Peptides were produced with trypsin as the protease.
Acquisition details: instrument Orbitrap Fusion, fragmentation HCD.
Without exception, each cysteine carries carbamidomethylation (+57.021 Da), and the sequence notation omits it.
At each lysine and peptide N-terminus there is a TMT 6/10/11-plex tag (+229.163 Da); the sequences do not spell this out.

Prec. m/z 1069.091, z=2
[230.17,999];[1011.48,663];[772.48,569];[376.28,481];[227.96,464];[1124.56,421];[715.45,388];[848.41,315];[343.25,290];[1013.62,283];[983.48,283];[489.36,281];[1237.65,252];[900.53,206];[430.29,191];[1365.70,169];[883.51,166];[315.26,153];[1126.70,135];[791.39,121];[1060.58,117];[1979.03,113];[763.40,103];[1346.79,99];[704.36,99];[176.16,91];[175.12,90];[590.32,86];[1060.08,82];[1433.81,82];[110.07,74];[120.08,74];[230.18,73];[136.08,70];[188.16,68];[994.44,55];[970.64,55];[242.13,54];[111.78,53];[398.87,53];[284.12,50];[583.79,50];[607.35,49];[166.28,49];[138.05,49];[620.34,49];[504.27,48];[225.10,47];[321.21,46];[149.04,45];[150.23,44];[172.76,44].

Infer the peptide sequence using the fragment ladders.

Given a precursor m/z of 1069.091 and a charge of 2+, the neutral mass equals 2136.167 Da.

For the y series, read from the C-terminus and start from water plus a proton (19.018):
y1 376.28: +357.26 = K(+229.16)
y2 489.36: +113.08 = L/I
y4 715.45: +226.09 = tentatively E + P, order unknown
y5 772.48: +57.03 = G
y6 900.53: +128.05 = Q
y7 1013.62: +113.09 = L/I
y8 1126.70: +113.08 = L/I
y10 1346.79: +220.09 = tentatively G + Y, order unknown
y11 1433.81: +87.02 = S
From the end of the y ladder to the whole peptide (MH+): 703.36 = a stretch of undetermined residues

b-ion series, N-terminus onward, starting at 1.007 (a proton):
b1 343.25: +342.24 = L/I with the terminal +229.16
b2 430.29: +87.04 = S
b3 590.32: +160.03 = C(+57.02)
b4 704.36: +114.04 = N
b5 791.39: +87.03 = S
b6 848.41: +57.02 = G
b7 1011.48: +163.07 = Y
b8 1124.56: +113.08 = L/I
b9 1237.65: +113.09 = L/I
b10 1365.70: +128.05 = Q

So far the sequence reads LSCNSGYLLQG(226.09 Da)LK, with masses in place of the unread parts. Leu and Ile weigh the same, so both are written L.

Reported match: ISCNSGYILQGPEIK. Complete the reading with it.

226.09: PE, 226.095 by calculation
Peptide mass: 2136.165 Da (calculated).

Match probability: 99%
Assigned peaks: 136.08 immonium Y | 230.17 intact tag | 284.12 int. GPE | 315.26 a1+ | 343.25 b1+ | 376.28 y1+ | 430.29 b2+ | 489.36 y2+ | 590.32 b3+ | 704.36 b4+ | 715.45 y4+ | 763.40 a5+ | 772.48 y5+ | 791.39 b5+ | 848.41 b6+ | 883.51 y6-NH3+ | 900.53 y6+ | 983.48 a7+ | 994.44 b7-NH3+ | 1011.48 b7+ | 1013.62 y7+ | 1060.08 parent-H2O++ | 1060.58 parent-NH3++ | 1124.56 b8+ | 1126.70 y8+ | 1237.65 b9+ | 1346.79 y10+ | 1365.70 b10+ | 1433.81 y11+